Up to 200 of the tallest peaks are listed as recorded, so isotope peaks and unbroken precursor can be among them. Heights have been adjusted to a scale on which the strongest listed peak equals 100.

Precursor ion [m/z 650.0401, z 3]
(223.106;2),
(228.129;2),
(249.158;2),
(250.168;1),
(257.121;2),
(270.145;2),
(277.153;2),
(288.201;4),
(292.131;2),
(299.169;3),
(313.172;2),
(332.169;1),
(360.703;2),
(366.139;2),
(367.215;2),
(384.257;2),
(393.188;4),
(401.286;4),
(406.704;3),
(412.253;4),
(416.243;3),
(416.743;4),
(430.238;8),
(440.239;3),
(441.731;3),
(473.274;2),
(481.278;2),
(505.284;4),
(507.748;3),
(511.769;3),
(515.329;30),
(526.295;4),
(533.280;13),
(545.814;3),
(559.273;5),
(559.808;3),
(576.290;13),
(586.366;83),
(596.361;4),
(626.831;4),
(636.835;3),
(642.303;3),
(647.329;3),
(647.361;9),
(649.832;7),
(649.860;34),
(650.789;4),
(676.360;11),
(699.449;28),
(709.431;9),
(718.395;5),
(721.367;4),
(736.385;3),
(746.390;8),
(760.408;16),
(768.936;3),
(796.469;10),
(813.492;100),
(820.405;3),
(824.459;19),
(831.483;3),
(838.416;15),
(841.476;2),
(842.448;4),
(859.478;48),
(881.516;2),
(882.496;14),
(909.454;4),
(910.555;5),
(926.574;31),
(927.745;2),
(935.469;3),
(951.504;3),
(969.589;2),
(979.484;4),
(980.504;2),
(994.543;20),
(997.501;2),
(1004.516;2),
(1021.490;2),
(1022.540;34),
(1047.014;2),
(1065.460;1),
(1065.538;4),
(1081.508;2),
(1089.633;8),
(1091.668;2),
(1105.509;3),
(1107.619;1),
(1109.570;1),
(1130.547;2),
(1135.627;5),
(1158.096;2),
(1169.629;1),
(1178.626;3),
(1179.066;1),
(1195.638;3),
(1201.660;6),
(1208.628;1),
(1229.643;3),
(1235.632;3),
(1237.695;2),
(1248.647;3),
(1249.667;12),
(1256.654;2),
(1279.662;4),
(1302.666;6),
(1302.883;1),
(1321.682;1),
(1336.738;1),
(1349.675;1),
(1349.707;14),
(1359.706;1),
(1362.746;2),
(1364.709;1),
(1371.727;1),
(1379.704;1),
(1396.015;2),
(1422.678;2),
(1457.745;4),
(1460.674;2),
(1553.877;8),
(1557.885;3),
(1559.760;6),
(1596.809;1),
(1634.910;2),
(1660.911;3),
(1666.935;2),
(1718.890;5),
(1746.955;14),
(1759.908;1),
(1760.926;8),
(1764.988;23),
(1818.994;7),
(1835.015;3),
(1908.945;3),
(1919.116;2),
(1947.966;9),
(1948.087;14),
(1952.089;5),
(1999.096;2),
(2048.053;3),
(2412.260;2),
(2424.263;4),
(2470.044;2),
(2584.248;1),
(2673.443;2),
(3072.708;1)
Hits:
  IAPNHLNVYINLANLIR [firm, 99%]
Molecular formula: C89H146N26O23 | Species: Mus musculus | Neutral mass: 1947.098 Da | Order not fixed by the main ion series: N4-H5, L6-N7, I16-R17
Interpreted peaks:
m/z 813.49: y7
m/z 586.37: y5
m/z 859.48: b8
m/z 1022.54: b9
m/z 926.57: y8
m/z 515.33: y4
m/z 699.45: y6
m/z 994.54: a9
m/z 760.41: b7
m/z 882.50: y15^2
m/z 1746.96: y15-NH3
m/z 533.28: b5
m/z 576.29: int(PNHLN)
m/z 1249.67: b11
m/z 796.47: y7-NH3
m/z 430.24: b8^2
m/z 1089.63: y9
m/z 1135.63: b10
m/z 505.28: a5
m/z 401.29: y3
m/z 288.20: y2
m/z 842.45: b8-NH3
m/z 412.25: int(INLA)
m/z 1660.91: b15
m/z 831.48: a8
m/z 1835.02: y16
m/z 559.81: b10-NH3^2
m/z 511.77: b9^2
m/z 299.17: int(NLA)
m/z 384.26: y3-NH3
m/z 249.16: int(YI-CO)
m/z 277.15: int(YI)
m/z 1666.94: y14
m/z 1362.75: b12

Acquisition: Species of origin: Mus musculus. Experimental condition: treatment: proximity-dependent biotinylation of Lima1 interactors; extract: anti-biotin antibody enrichment of biotinylated peptides. Proteins were cut into peptides with trypsin. Acquired on timsTOF Pro. The peak lists were processed by MaxQuant, which moves fragments of known charge to their 1+ m/z.